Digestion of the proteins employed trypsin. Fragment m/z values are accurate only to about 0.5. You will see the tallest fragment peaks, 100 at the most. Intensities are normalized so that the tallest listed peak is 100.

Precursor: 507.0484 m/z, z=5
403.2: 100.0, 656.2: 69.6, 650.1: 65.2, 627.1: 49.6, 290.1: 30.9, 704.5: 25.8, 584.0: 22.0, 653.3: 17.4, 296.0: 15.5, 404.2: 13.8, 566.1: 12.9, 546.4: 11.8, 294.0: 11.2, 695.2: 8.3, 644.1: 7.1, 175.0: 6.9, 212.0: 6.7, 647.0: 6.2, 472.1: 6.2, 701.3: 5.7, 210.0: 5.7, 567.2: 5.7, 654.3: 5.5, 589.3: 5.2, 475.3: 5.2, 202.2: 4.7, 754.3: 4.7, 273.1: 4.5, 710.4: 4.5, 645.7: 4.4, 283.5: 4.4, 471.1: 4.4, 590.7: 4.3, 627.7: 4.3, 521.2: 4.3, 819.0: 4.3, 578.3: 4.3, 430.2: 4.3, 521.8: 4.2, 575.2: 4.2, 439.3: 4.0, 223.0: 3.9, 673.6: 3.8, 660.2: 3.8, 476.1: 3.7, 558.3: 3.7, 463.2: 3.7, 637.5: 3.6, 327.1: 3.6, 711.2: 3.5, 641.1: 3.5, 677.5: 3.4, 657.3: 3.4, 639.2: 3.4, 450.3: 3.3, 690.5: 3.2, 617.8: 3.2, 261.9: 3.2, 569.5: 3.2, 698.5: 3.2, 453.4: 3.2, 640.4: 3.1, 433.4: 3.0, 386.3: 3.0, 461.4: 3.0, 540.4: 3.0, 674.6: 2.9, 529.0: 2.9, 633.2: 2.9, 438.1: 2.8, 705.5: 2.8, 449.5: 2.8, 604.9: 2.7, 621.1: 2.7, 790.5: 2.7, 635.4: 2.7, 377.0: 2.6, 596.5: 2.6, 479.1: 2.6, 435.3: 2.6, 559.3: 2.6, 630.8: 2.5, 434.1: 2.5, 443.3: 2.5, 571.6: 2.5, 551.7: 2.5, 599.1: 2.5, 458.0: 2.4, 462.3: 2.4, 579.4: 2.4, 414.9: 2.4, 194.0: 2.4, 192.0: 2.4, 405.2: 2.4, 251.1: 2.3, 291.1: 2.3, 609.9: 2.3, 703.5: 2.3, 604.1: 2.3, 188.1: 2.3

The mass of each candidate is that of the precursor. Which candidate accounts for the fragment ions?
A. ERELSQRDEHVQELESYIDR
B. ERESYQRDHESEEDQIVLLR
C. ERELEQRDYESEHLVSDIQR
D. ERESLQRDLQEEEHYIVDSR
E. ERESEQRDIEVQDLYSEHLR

Option A.

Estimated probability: 0.99
Peak labels:
m/z 175.0: y1
m/z 290.1: y2
m/z 403.2: y3
m/z 404.2: y3 iso1
m/z 546.4: b13 3+
m/z 566.1: y4
m/z 567.2: y4 iso1
m/z 584.0: b14 3+
m/z 627.1: b15 3+
m/z 653.3: y5
m/z 654.3: y5 iso1
m/z 656.2: b16 3+
m/z 695.2: y11 2+